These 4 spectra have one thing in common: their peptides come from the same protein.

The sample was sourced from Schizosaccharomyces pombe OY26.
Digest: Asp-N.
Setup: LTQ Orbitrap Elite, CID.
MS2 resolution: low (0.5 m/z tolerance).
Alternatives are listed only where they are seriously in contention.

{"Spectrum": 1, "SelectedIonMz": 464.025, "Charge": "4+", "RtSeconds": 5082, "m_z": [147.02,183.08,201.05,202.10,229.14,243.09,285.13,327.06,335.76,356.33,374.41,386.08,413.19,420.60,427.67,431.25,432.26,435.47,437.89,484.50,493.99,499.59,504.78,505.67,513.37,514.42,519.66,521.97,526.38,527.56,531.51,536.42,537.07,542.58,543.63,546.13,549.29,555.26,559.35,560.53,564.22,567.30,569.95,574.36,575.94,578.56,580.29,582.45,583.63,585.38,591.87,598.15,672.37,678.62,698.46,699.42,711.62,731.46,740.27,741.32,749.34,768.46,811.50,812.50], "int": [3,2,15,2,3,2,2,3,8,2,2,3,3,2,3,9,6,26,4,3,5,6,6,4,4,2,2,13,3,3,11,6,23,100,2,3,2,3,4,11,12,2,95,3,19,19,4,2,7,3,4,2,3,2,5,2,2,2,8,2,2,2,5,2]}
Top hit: DLLRSIIKNQLKFHQ
Assignment confidence: 0.99
Matched peaks:
147.02  y(1)
431.25  y(3)
559.35  y(4)
672.37  y(5)
521.97  y(8)++
578.56  y(9)++
542.58  y(13)+++
229.14  b(2)
585.38  b(5)
698.46  b(6)
811.50  b(7)
527.56  b(9)++
569.95  b(14)+++
413.19  y(3)-H2O
201.05  a(2)
699.42  b(6) M+1
812.50  b(7) M+1

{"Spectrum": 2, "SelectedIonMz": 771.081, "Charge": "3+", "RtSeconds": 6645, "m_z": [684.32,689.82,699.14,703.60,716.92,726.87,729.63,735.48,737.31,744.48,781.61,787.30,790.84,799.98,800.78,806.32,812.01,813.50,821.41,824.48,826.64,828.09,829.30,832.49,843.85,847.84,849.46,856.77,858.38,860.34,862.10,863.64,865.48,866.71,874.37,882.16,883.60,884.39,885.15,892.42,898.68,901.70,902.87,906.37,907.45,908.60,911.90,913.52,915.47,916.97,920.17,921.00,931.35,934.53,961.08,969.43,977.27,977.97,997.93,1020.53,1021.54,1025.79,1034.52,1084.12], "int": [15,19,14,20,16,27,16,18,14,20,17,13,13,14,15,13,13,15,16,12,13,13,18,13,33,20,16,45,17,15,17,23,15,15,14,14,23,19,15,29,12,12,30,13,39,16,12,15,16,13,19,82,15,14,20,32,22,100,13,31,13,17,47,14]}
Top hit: DELNGAIEHAKILYEQILNK
Assignment confidence: 0.99
Matched peaks:
744.48  y(6)
907.45  y(7)
1020.53  y(8)
735.48  y(12)++
799.98  y(13)++
856.77  y(14)++
921.00  y(16)++
977.97  y(17)++
1034.52  y(18)++
969.43  b(17)++
908.60  y(7) M+1
1021.54  y(8) M+1

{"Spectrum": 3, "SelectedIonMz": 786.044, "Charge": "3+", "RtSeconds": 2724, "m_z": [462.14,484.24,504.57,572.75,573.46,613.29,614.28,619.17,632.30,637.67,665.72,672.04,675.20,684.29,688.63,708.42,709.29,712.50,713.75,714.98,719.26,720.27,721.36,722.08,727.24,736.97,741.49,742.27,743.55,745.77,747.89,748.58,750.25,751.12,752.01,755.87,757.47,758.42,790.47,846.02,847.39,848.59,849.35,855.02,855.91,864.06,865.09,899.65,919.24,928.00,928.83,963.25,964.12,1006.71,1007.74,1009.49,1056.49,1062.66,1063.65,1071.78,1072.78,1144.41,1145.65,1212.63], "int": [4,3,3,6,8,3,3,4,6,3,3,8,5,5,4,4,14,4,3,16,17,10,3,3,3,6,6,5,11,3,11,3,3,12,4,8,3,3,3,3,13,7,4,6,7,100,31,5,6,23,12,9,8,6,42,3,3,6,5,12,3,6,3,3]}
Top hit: DVESAKPENLEHC[+57.0215]KSAVRSAE
Assignment confidence: 0.99
Matched peaks:
462.14  y(4)
632.30  y(6)
719.26  y(7)
847.39  y(8)
1007.74  y(9)
1144.41  y(10)
572.75  y(10)++
751.12  y(13)++
864.06  y(15)++
928.00  y(16)++
963.25  y(17)++
1071.78  y(19)++
714.98  y(19)+++
747.89  y(20)+++
727.24  b(7)
1212.63  b(11)
614.28  y(6)-H2O
709.29  b(7)-H2O
720.27  y(7) M+1

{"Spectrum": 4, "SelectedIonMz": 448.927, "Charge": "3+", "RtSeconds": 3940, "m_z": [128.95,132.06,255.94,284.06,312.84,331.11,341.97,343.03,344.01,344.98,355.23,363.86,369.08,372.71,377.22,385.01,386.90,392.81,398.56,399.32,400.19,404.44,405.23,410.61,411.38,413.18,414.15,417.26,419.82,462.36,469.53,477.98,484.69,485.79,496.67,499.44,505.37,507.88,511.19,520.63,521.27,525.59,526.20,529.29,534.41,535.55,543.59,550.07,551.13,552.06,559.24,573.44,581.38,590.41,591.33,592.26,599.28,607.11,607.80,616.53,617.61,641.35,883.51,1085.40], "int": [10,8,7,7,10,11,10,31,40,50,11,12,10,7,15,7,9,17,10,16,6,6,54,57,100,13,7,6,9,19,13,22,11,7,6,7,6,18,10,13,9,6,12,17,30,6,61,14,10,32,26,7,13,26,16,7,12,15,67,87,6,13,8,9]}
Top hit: DKRLQLEMAKL
Assignment confidence: 0.99
Matched peaks:
132.06  y(1)
331.11  y(3)
462.36  y(4)
410.61  y(10)+++
641.35  b(5)
883.51  b(7)
507.88  b(8)++
1085.40  b(9)
543.59  b(9)++
607.80  b(10)++
405.23  b(10)+++
573.44  y(5)-H2O
534.41  b(9)-H2O++

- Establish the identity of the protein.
  Meiotically up-regulated gene 64 protein (mug64, Q10253).

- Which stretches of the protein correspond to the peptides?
  DKRLQLEMAKL (205-215), DVESAKPENLEHCKSAVRSAE (216-236), DELNGAIEHAKILYEQILNK (237-256), DLLRSIIKNQLKFHQ (261-275).

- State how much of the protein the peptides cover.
  Out of 286 residues, 67; that is 23%.